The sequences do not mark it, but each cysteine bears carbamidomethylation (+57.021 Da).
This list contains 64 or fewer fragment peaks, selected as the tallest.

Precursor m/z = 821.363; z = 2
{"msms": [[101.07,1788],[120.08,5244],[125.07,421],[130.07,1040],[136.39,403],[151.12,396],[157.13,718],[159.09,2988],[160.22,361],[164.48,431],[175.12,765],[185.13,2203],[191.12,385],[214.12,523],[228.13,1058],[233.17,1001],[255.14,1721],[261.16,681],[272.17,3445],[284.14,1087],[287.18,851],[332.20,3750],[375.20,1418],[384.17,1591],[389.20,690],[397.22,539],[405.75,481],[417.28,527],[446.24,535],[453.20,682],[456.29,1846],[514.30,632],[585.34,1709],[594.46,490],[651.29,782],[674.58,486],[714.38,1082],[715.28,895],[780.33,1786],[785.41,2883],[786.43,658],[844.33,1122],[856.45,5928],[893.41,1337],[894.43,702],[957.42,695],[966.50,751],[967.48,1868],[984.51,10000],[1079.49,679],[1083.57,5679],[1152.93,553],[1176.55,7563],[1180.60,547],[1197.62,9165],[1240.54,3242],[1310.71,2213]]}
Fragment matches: imm. Q (101.07), imm. F (120.08), imm. W (159.09), y1 (175.12), b3-H2O (384.17), y3-CH4SO (389.20), y3 (453.20), y5-CH4SO (651.29), y5 (715.28), y6-CH4SO (780.33), y6 (844.33), y7-CH4SO (893.41), y7 (957.42), y8-CH4SO (1079.49), y9-CH4SO (1176.55), y9 (1240.54)
Proposed peptides:
1) WSQPWLEFDM(+15.99)MR (confidence 0.50)
2) WSQPWLEFDMM(+15.99)R (confidence 0.50)
Neutral mass: 1640.711 Da

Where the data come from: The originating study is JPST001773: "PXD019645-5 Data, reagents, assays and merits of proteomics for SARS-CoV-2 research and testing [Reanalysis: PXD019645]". The protein sample was treated with trypsin for digestion. Spectrometer: Orbitrap Fusion Lumos.